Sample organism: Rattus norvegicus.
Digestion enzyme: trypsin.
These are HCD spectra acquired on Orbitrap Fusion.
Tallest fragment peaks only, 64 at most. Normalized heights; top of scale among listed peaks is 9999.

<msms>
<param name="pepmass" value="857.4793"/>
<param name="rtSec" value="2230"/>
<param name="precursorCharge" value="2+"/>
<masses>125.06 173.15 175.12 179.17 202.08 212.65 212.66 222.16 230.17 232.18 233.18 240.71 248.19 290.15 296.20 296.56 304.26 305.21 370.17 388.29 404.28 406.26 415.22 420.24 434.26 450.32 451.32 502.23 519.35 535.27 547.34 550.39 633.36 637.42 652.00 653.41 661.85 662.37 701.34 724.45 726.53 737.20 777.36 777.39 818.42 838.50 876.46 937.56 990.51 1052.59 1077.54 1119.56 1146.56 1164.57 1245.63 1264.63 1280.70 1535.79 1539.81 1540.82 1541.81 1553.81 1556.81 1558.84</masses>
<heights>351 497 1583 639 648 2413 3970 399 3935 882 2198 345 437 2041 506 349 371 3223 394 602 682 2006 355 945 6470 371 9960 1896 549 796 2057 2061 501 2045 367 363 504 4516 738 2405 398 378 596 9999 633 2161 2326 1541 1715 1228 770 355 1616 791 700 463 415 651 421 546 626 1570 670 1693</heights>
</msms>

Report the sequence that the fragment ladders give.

The uncharged mass of the precursor at m/z 857.4793 (2+) is 1712.944 Da.

The y series goes from the C-terminus, and its starting value is water plus a proton (19.018):
y1 451.32: +432.30 = K(+304.21)
y2 550.39: +99.07 = V
y3 637.42: +87.03 = S
y4 724.45: +87.03 = S
y5 838.50: +114.05 = N
y6 937.56: +99.06 = V
y7 1052.59: +115.03 = D
y9 1280.70: +228.11 = a gap, perhaps D + L/I, or E + V, or M + P
Intact peptide (MH+) less the final y ion: 433.25 = E with the terminal +304.21

Reading from the N-terminal end, the b series starts at a proton (1.007):
b1 434.26: +433.25 = E with the terminal +304.21
b2 547.34: +113.08 = L/I
b3 662.37: +115.03 = D
b4 777.39: +115.02 = D
b5 876.46: +99.07 = V
b6 990.51: +114.05 = N
b7 1077.54: +87.03 = S
b8 1164.57: +87.03 = S
Step from the final b ion to the whole peptide (MH+ - H2O): 531.37 = a gap, perhaps K(+304.21) + V

The peptide [+304.2071]-ELDDVNSSVK[+304.2071] is the match, with a theoretical mass of 1712.944 Da. The ladders do not distinguish L from I.

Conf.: firm, 99%
Peaks accounted for: {"int. NS": 202.08, "intact tag": 305.21, "a1": 406.26, "b1": 434.26, "y1": 451.32, "a2": 519.35, "b2": 547.34, "y2": 550.39, "y3": 637.42, "b3": 662.37, "y4": 724.45, "b4": 777.39, "y5": 838.50, "b5": 876.46, "y6": 937.56, "b6": 990.51, "y7": 1052.59, "b7": 1077.54, "b8-H2O": 1146.56, "b8": 1164.57, "b9-H2O": 1245.63, "y9": 1280.70}